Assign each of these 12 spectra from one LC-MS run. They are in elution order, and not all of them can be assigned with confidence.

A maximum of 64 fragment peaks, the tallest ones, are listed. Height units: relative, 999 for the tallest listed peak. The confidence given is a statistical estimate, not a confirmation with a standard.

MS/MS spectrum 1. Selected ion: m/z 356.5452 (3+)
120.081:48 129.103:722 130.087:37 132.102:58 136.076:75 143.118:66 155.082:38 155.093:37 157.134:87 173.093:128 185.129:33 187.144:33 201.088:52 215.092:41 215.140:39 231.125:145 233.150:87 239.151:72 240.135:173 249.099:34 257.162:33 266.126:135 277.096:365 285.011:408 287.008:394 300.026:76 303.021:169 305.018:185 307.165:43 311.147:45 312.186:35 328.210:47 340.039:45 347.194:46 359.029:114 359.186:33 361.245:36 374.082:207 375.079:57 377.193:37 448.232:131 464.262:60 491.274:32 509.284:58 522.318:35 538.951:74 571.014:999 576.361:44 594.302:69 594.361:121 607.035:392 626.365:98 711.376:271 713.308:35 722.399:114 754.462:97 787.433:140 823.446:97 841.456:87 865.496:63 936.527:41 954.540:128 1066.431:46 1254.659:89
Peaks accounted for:
132.102: y1+
233.150: y2+
361.245: y3+
626.365: y5+
754.462: y6+
954.540: y8+
185.129: b2+
936.527: b8+
215.140: y2-H2O+
865.496: y7-H2O+
157.134: a2+
Best match: LAEKHQKTL (confidence 0.85); something unlisted (confidence 0.15)
Modified residues: none
Monoisotopic mass: 1066.6135 Da
Mass error: +0.3 ppm

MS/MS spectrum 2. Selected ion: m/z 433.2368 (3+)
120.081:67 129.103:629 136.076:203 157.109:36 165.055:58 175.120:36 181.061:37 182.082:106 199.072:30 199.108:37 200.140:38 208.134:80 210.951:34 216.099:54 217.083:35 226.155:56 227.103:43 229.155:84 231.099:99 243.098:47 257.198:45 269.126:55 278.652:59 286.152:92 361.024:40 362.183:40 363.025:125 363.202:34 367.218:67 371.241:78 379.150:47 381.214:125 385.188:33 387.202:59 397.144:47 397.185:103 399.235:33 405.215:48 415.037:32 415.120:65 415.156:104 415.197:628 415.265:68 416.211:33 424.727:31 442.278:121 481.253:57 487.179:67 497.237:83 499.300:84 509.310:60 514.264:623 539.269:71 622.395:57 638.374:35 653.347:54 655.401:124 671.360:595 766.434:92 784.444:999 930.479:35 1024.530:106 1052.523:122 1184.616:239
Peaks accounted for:
229.155: y2+
499.300: y4+
655.401: y5+
784.444: y6+
286.152: b2+
399.235: b3+
514.264: b4+
638.374: y5-NH3+
766.434: y6-H2O+
269.126: b2-NH3+
497.237: b4-NH3+
1052.523: b8-NH3+
371.241: a3+
Best match: REIDERNRPL (confidence 0.99)
Modified residues: none
Monoisotopic mass: 1296.6898 Da
Mass error: -1.0 ppm
Taxon: Homo sapiens

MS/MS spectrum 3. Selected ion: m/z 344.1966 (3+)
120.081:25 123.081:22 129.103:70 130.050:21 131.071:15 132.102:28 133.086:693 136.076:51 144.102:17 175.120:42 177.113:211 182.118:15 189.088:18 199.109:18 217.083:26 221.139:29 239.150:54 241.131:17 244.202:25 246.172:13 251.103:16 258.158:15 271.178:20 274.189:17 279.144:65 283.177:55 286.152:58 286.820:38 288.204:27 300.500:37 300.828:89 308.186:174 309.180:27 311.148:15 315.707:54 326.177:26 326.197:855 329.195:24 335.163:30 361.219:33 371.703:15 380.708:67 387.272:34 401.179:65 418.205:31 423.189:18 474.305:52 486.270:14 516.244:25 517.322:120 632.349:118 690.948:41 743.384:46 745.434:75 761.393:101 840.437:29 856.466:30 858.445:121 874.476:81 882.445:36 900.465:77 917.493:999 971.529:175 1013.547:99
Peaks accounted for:
132.102: y1+
288.204: y2+
387.272: y3+
474.305: y4+
315.707: y5++
745.434: y6+
874.476: y7+
286.152: b2+
401.179: b3+
279.144: b4++
743.384: b6+
271.178: y2-NH3+
856.466: y7-H2O+
258.158: a2+
Best match: REDRSVRL (confidence 0.90)
Modified residues: none
Monoisotopic mass: 1029.5679 Da
Mass error: +0.0 ppm
Taxon: Homo sapiens

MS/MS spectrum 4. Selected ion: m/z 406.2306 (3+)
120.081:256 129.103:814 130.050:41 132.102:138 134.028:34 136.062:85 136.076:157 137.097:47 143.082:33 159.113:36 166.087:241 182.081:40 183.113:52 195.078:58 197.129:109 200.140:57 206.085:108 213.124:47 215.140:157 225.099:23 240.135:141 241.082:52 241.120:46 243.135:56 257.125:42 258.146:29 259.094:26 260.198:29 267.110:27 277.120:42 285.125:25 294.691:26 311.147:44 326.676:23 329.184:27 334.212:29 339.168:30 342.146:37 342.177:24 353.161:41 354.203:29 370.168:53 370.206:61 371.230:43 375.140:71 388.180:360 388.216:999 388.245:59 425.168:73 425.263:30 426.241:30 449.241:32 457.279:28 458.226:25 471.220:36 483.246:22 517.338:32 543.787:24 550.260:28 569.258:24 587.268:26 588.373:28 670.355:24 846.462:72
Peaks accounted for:
132.102: y1+
260.198: y2+
517.338: y4+
588.373: y5+
294.691: y5++
846.462: y7+
258.146: b2+
371.230: b3+
240.135: b2-H2O+
241.120: b2-NH3+
354.203: b3-NH3+
483.246: b4-NH3+
Best match: KELEEAKEKL (confidence 0.90)
Modified residues: none
Monoisotopic mass: 1215.6711 Da
Mass error: -0.9 ppm
Taxon: Homo sapiens

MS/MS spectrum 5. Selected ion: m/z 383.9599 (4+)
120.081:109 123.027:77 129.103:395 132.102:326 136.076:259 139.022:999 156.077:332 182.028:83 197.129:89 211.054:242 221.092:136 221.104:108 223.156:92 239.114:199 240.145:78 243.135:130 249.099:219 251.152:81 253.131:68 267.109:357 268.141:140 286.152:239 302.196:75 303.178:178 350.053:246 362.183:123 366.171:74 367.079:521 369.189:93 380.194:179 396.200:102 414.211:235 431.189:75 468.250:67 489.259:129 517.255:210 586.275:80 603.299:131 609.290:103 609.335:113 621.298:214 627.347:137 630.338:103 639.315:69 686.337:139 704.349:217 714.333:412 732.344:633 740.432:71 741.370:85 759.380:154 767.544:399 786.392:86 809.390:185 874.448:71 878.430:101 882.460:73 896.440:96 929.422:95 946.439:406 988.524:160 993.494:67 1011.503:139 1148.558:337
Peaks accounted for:
132.102: y1+
627.347: y5+
740.432: y6+
286.152: b2+
414.211: b3+
243.135: y2-H2O+
380.194: y3-H2O+
609.335: y5-H2O+
988.524: y8-H2O+
268.141: b2-H2O+
396.200: b3-H2O+
639.315: b5-NH3+
Best match: REQLEHIKTHEL (confidence 0.90)
Modified residues: none
Monoisotopic mass: 1531.8107 Da
Mass error: -0.1 ppm
Taxon: Homo sapiens

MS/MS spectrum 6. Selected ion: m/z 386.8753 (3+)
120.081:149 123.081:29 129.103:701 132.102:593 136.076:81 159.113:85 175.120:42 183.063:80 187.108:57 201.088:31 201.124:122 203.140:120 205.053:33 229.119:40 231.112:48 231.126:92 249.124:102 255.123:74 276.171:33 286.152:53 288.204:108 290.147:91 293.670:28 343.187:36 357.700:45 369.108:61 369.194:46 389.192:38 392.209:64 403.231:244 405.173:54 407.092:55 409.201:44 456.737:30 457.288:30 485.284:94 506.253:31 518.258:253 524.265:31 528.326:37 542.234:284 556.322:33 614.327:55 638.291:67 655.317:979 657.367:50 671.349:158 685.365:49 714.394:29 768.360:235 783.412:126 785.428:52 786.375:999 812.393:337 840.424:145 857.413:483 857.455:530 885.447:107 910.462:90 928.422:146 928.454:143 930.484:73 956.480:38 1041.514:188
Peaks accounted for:
132.102: y1+
203.140: y2+
286.152: b2+
485.284: b4+
614.327: b5+
671.349: b6+
786.375: b7+
885.447: b8+
956.480: b9+
768.360: b7-H2O+
457.288: a4+
857.455: a8+
Best match: REKAEGDVAAL (confidence 0.99)
Modified residues: none
Monoisotopic mass: 1157.6041 Da
Mass error: +0.0 ppm
Taxon: Homo sapiens

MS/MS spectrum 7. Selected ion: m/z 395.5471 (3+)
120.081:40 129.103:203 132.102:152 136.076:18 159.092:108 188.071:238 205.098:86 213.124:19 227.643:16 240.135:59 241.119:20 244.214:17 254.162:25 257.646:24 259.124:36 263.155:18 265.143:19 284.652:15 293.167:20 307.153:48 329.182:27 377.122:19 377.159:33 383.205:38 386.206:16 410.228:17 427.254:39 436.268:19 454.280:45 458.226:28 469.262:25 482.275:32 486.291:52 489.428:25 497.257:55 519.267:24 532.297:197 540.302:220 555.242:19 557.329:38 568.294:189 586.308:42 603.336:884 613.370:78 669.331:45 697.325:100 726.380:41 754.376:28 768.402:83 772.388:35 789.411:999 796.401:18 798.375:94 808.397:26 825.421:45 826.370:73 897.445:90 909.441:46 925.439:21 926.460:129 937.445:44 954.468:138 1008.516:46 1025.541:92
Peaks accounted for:
132.102: y1+
613.370: y5+
329.182: b3+
458.226: b4+
825.421: b7+
954.468: b8+
240.135: b2-H2O+
241.119: b2-NH3+
555.242: b5-NH3+
808.397: b7-NH3+
937.445: b8-NH3+
Best match: KEAENPREVL (confidence 0.90)
Modified residues: none
Monoisotopic mass: 1183.6197 Da
Mass error: -0.2 ppm
Taxon: Homo sapiens

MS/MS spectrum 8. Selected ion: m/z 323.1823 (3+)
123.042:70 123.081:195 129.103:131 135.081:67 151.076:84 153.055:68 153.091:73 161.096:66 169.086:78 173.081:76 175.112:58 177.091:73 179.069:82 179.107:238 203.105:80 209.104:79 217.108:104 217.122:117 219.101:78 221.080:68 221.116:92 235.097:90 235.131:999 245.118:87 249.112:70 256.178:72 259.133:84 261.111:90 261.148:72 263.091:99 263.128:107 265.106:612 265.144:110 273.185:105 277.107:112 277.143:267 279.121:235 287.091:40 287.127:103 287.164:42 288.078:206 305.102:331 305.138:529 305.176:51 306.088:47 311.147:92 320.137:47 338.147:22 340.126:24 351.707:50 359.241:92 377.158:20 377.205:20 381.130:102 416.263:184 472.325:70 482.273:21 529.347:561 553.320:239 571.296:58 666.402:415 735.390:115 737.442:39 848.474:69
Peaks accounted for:
359.241: y3+
472.325: y4+
529.347: y5+
666.402: y6+
737.442: y7+
848.474: y8-H2O+
203.105: a2+
Best match: TEAHGLARL (confidence 0.99)
Modified residues: none
Monoisotopic mass: 966.5247 Da
Mass error: +0.4 ppm
Taxon: Homo sapiens

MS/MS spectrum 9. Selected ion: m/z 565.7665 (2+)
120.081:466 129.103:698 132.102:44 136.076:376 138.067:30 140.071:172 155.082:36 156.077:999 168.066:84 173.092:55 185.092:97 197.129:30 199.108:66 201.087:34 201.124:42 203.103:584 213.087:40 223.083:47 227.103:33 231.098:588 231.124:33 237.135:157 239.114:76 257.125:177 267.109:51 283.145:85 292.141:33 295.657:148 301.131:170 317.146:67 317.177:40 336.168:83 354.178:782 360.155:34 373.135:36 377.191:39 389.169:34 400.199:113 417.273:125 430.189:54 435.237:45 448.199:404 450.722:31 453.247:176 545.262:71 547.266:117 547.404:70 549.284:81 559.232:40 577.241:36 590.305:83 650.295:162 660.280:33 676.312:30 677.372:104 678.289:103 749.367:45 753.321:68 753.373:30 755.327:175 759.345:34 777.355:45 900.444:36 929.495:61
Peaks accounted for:
156.077: y1+
257.125: y2+
354.178: y3+
453.247: y4+
590.305: y5+
295.657: y5++
753.373: y6+
377.191: y6++
900.444: y7+
450.722: y7++
231.098: b2+
678.289: b5+
777.355: b6+
138.067: y1-H2O+
239.114: y2-H2O+
336.168: y3-H2O+
435.237: y4-H2O+
213.087: b2-H2O+
360.155: b3-H2O+
660.280: b5-H2O+
759.345: b6-H2O+
203.103: a2+
650.295: a5+
749.367: a6+
197.129: internal-VP
199.108: internal-PT
237.135: internal-HV
301.131: internal-YH
400.199: internal-YHV
448.199: internal-FYH
547.266: internal-FYHV
577.241: internal-EFYH
120.081: immonium F
136.076: immonium Y
Best match: TEFYHVPTH (confidence 0.99)
Modified residues: none
Monoisotopic mass: 1129.5193 Da
Mass error: -0.7 ppm
Taxon: Homo sapiens

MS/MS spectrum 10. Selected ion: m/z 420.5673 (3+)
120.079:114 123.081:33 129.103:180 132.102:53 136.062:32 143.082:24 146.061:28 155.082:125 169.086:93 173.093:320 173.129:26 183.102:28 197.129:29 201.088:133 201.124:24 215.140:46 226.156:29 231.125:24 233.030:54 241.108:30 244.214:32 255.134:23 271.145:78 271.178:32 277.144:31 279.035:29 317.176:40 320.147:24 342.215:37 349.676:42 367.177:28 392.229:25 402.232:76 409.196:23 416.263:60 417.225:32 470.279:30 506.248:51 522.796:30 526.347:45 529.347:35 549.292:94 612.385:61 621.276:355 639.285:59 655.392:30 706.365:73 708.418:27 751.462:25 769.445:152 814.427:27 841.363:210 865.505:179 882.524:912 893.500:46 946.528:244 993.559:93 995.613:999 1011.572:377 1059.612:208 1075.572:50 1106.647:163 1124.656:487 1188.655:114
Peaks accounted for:
132.102: y1+
416.263: y3+
529.347: y4+
946.528: y7+
1059.612: y8+
1188.655: y9+
201.088: b2+
271.178: y2-NH3+
612.385: y5-CH4SO+
882.524: y7-CH4SO+
995.613: y8-CH4SO+
1124.656: y9-CH4SO+
173.093: a2+
Best match: AEINRM[Oxidation]IQRL (confidence 0.75); AELNRM[Oxidation]IQRL (confidence 0.20)

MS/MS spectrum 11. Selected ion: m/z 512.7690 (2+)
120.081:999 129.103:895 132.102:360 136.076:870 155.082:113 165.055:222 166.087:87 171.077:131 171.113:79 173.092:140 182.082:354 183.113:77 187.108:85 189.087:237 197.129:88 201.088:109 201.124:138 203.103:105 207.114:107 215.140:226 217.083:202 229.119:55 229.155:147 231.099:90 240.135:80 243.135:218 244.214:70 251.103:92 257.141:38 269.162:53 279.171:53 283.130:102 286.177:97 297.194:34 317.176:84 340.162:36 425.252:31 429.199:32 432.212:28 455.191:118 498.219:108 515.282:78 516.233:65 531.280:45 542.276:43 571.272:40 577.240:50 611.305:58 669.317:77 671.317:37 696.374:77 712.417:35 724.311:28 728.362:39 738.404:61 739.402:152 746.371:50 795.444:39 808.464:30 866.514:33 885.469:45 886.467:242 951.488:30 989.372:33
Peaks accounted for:
132.102: y1+
279.171: y2+
808.464: y7+
217.083: b2+
432.212: b4+
531.280: b5+
746.371: b7+
257.141: b5-H2O++
728.362: b7-H2O+
189.087: a2+
120.081: immonium F
Best match: SESKVQSFL (confidence 0.99)
Modified residues: none
Monoisotopic mass: 1023.5237 Da
Mass error: -0.2 ppm
Taxon: Homo sapiens

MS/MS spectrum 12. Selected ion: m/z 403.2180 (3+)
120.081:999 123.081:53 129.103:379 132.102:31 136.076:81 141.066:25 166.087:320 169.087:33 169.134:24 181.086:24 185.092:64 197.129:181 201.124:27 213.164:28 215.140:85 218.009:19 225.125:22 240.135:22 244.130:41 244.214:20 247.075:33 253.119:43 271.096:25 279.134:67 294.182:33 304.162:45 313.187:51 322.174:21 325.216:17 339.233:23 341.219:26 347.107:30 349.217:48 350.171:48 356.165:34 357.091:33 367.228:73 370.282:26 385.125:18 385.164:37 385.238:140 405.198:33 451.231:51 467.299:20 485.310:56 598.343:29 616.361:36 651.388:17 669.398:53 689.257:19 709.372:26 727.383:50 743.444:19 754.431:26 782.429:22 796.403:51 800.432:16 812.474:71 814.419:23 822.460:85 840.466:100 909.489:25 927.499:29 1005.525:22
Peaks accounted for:
166.087: y1+
253.119: y2+
350.171: y3+
225.125: b2-H2O+
356.165: b3-H2O+
727.383: b6-H2O+
840.466: b7-H2O+
215.140: a2+
185.092: internal-PS
244.130: internal-DK
247.075: internal-MD
370.282: internal-KKL
485.310: internal-DKKL
120.081: immonium F
Best match: ELMDKKLPSF (confidence 0.90)
Modified residues: none
Monoisotopic mass: 1206.6318 Da
Mass error: +0.3 ppm
Taxon: Homo sapiens

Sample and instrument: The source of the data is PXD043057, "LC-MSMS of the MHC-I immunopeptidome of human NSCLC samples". The biological source of the sample is Homo sapiens. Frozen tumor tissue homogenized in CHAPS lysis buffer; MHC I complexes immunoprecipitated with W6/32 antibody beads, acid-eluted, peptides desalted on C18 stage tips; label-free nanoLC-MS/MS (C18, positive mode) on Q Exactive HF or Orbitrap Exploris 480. Sample conditions: material: lung tumor tissue; clinical group: non-small cell lung carcinoma; extract: MHC class I immunoprecipitation (W6/32), eluted peptides. Protease: none.